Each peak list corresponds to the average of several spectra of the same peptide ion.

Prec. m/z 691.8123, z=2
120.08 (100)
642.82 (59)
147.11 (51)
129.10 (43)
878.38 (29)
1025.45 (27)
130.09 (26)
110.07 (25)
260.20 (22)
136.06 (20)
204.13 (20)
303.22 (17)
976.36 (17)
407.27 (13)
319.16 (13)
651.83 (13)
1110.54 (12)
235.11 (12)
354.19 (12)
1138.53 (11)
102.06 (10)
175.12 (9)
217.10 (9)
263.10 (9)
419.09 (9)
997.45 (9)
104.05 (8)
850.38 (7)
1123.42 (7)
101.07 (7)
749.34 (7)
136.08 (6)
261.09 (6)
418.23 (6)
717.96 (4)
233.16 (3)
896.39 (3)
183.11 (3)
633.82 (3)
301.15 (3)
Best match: GRAS(ph)YTMEFLK, probability 0.80; GRASYT(ph)MEFLK, probability 0.20
Positional isomers that this scan does not fully resolve.
Protein: Elongation factor G (fusA, P0A6M8)
Position in protein: 676-686
Fragment annotation, taking the likeliest candidate: y1 = 147.11, y2 = 260.20, y3 = 407.27, b8 = 976.36, b9 = 1123.42, y1-H2O = 129.10, y1-NH3 = 130.09, b4-H3PO4 = 354.19, b7-H3PO4 = 749.34, b8-H3PO4 = 878.38, b9-H3PO4 = 1025.45, b10-H3PO4 = 1138.53, parent-H3PO4^2 = 642.82, int ME = 261.09, imm(E) = 102.06, imm(M) = 104.05, imm(F) = 120.08, imm(Y) = 136.08

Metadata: The biological material was derived from Escherichia coli. Method used for fragmentation: HCD.